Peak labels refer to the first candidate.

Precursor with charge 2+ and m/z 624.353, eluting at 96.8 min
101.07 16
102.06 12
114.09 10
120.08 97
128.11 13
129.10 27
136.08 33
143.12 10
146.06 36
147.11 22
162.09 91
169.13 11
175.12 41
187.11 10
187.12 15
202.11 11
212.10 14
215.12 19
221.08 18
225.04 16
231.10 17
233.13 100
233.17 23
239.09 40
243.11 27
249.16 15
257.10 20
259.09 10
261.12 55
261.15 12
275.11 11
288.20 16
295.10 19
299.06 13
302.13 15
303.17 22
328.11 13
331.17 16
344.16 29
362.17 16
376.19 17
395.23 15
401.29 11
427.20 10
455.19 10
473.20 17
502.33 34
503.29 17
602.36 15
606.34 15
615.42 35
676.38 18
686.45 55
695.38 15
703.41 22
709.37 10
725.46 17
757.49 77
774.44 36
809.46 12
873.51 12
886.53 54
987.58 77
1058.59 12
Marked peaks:
m/z 102.06: immonium E
m/z 120.08: immonium F
m/z 162.09: a1
m/z 175.12: y1
m/z 231.10: int(TE)
m/z 233.13: a2
m/z 243.11: b2-H2O
m/z 261.12: b2
m/z 288.20: y2
m/z 302.13: int(ATE)
m/z 344.16: b3-H2O
m/z 362.17: b3
m/z 401.29: y3
m/z 473.20: b4-H2O
m/z 502.33: y4
m/z 615.42: y5
m/z 686.45: y6
m/z 757.49: y7
m/z 886.53: y8
m/z 987.58: y9
Proposed sequence: [Acetyl]-FATEAAITILR
P(correct): 80%
Precursor neutral mass: 1246.691 Da

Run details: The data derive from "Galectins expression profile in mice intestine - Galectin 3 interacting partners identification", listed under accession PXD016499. The sample was obtained from Mus musculus. Cleaved with trypsin. Fragmentation mode: HCD.